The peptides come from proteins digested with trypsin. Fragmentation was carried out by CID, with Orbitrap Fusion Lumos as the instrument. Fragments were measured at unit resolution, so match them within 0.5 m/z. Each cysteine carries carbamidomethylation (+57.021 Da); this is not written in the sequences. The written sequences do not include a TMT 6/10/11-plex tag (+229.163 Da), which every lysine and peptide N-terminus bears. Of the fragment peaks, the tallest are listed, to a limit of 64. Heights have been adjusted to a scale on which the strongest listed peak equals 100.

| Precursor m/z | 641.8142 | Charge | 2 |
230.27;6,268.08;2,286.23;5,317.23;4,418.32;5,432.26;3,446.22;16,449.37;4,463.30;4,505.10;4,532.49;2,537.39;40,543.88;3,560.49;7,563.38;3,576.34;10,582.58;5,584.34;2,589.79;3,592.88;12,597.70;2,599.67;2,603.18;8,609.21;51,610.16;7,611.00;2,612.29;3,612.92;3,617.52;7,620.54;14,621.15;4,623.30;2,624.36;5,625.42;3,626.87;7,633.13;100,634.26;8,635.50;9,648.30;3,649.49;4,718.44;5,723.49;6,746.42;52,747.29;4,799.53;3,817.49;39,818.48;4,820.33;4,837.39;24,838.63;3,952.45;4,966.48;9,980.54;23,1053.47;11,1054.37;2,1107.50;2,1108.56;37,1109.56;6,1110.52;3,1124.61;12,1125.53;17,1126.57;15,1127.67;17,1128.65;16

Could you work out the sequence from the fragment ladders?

The precursor ion at m/z 641.8142 carries charge 2+, so its neutral mass is 1281.614 Da.

Take water plus a proton (19.018) as the start and read the y series from the C-terminus:
y? 537.39: +518.37 = an unread stretch
y? 723.49: +186.10 = a mass that would fit W, or A + D, or E + G, or S + V
y? 837.39: +113.90 = N
y? 966.48: +129.09 = E
From the last y ion to the whole peptide (MH+): 316.14 = S with the terminal +229.16

b series, read from the N-terminus, starting from a proton (1.007):
b1 317.23: +316.22 = S with the terminal +229.16
b2 446.22: +128.99 = E
b3 560.49: +114.27 = N
b? 746.42: +185.93 = a mass that would fit W, or A + D, or E + G, or S + V
b? 817.49: +71.07 = A
b? 980.54: +163.05 = Y
b? 1108.56: +128.02 = Q
Between the last b ion and the whole peptide (MH+ - H2O): 156.05 = R

Partial sequence: SEN{185.93}AYQR.

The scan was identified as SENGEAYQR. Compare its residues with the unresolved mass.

Gap 185.93 -> GE (186.064)
Whole peptide: calculated 1281.615 Da, measured 1281.614.

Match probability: 0.99
Labelled peaks: 633.13 is prec-H2O^2+, 746.42 is b5, 537.39 is y4, 817.49 is b6, 1108.56 is b8, 837.39 is y7, 980.54 is b7, 446.22 is b2, 966.48 is y8, 560.49 is b3, 723.49 is y6, 1109.56 is b8 13C, 418.32 is a2, 718.44 is a5, 286.23 is y2-NH3, 747.29 is b5 13C, 820.33 is y7-NH3, 317.23 is b1, 449.37 is y3-NH3, 818.48 is b6 13C, 648.30 is y5-H2O, 799.53 is b6-H2O, 532.49 is a3